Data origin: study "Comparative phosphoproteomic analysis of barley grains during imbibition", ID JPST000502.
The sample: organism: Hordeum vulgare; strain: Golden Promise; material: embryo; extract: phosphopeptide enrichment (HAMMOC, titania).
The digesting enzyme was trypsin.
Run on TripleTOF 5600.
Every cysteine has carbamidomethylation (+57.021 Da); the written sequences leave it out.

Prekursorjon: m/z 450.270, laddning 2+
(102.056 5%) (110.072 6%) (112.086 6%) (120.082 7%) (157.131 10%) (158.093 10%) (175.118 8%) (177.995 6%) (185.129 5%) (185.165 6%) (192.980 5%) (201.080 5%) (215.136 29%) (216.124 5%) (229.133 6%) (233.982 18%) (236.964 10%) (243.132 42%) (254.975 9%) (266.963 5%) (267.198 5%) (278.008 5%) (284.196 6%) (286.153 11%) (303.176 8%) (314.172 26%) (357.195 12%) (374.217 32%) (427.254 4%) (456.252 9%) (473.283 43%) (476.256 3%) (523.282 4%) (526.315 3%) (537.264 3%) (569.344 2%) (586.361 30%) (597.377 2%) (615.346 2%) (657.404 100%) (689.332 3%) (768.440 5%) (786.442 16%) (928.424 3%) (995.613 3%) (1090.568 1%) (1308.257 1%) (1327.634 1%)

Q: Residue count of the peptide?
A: Residues: 9.

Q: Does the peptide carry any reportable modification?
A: No, nothing to report.

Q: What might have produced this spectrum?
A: LEALVAGAR, confident, 99%

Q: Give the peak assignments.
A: immonium R-NH3 112.086; internal-AL-CO 157.131; y1-NH3 158.093; y1 175.118; internal-AL 185.129; a2 215.136; y2-NH3 229.133; b2 243.132; internal-ALV 284.196; y3-NH3 286.153; y3 303.176; b3 314.172; y4-NH3 357.195; y4 374.217; b4 427.254; y5-NH3 456.252; y5 473.283; b5 526.315; y6-NH3 569.344; y6 586.361; y7 657.404; y8-H2O 768.440; y8 786.442

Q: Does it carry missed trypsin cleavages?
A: None were missed.